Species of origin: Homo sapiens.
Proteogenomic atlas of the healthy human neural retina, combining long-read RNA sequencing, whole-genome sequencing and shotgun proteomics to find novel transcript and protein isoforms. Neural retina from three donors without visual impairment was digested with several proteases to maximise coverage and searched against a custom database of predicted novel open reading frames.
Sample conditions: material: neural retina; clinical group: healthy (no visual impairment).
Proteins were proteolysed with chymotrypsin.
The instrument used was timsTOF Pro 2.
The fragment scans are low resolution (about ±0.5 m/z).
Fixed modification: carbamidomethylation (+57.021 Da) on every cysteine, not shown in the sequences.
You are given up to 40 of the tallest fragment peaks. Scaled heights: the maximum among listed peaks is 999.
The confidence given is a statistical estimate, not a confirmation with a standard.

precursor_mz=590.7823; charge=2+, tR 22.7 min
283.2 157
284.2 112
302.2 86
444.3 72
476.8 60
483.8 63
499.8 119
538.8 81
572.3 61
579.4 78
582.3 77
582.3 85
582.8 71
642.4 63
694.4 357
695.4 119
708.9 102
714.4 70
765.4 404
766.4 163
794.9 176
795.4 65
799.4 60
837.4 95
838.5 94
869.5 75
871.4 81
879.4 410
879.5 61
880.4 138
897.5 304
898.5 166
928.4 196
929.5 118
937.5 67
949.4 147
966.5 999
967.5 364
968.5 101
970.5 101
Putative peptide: DVSNADRLGFS
Match confidence: 0.99
PTMs: none; Monoisotopic mass: 1179.5520 Da; Mass error: -1.7 ppm; Neutral mass: 1179.550 Da; Cleavage: one end was not made by the enzyme; Residues whose order the peaks leave open: D1-V2, R7-L8, F10-S11
Peak assignments:
b(3)	302.2
y(9)^2	483.8
y(5)	579.4
y(6)	694.4
y(6) M+1	695.4
y(7)	765.4
y(7) M+1	766.4
b(8)	871.4
y(8)	879.4
b(9)	928.4
b(9) M+1	929.5
y(9)-NH3	949.4
y(9)	966.5
y(9) M+1	967.5